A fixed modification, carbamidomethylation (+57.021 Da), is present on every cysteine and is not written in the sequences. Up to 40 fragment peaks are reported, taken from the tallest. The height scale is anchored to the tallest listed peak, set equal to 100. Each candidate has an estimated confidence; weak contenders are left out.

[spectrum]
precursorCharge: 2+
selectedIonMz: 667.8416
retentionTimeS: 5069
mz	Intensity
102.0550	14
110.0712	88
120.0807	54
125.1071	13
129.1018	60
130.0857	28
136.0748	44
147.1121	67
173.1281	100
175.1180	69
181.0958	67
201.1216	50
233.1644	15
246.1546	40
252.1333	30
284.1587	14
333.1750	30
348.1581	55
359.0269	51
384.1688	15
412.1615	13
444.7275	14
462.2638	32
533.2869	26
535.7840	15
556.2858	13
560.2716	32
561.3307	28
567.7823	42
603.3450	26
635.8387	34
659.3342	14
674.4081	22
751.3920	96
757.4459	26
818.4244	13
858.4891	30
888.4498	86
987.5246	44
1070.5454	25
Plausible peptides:
- TVM(+15.99)VHGFTLGEK: 0.99
Modified residues: oxidation on M3
Formula: C59H95N15O18S
Share of listed intensity explained: 60%
Backbone bonds with an ion: 6 of 11
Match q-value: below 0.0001
Taxon: Mus musculus
Stretches of unproven order: T1-V2, G6-L9, G10-E11
Peak identities:
147.1121  y1
333.1750  y3
751.3920  y7
888.4498  y8
444.7275  y8++
987.5246  y9
567.7823  y10++
201.1216  b2
348.1581  b3
129.1018  y1-H2O
130.0857  y1-NH3
535.7840  y10-CH4SO++
284.1587  b3-CH4SO
173.1281  a2
635.8387  prec-CH4SO++
659.3342  prec-NH3++
384.1688  internal M(+15.99)VH
102.0550  immonium E
110.0712  immonium H
120.0807  immonium F

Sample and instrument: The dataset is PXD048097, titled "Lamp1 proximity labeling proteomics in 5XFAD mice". Sample organism: Mus musculus. Cleavage enzyme: trypsin. Peptides were fragmented with HCD and the spectra were recorded on Q Exactive.